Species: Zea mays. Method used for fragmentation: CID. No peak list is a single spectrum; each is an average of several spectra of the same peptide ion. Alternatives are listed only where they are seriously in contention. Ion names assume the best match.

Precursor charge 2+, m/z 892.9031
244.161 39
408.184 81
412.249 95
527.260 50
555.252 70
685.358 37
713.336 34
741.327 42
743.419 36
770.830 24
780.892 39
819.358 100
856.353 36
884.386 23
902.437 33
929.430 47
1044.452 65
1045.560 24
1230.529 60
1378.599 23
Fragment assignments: 244.161 y2, 408.184 b3, 412.249 y4, 527.260 a4, 555.252 b4, 685.358 y6, 713.336 a5, 741.327 b5, 770.830 y12++, 819.358 y13++, 856.353 b6, 929.430 y8, 1044.452 y9, 1230.529 y10
Proposed peptide: FPYFWDEDC(cam)LPAPK
How sure: 99%
Elemental formula: C86H113N17O23S | Bond coverage: 9 of 13 | From protein: Auxin-binding protein 4 (ABP4, P33488) | Protein positions: 188-201 | Species: Zea mays